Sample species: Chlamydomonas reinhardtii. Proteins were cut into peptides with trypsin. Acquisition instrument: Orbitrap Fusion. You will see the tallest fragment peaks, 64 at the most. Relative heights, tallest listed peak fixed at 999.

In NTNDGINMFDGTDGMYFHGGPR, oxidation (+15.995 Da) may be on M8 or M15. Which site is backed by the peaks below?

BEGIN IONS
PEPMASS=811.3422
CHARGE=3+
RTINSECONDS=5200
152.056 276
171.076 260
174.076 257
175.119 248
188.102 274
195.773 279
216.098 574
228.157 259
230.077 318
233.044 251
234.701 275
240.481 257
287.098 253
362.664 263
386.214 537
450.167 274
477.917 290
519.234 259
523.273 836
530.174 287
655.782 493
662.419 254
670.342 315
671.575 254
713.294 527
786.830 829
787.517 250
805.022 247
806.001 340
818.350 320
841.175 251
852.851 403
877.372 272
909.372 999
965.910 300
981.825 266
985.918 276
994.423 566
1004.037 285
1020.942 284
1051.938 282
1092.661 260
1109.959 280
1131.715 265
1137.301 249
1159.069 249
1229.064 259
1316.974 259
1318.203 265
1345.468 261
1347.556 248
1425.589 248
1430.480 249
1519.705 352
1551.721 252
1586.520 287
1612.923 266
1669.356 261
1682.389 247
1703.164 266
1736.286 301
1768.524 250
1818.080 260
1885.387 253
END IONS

Judged by y12++ at 655.782, y13++ at 713.294 and y14++ at 786.830, the fit is to M15 and not to M8. Site = M15; peptide = NTNDGINMFDGTDGM[Oxidation]YFHGGPR.

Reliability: firm
Explained peaks:
175.119 y1
188.102 a2
216.098 b2
287.098 internal NDG
386.214 y4
519.234 y9++
523.273 y5
655.782 y12++
670.342 y6
713.294 y13++
786.830 y14++
877.372 y16-CH4SO++
909.372 y16++
965.910 y17++
985.918 y18-NH3++
994.423 y18++
1051.938 y19++
1425.589 y13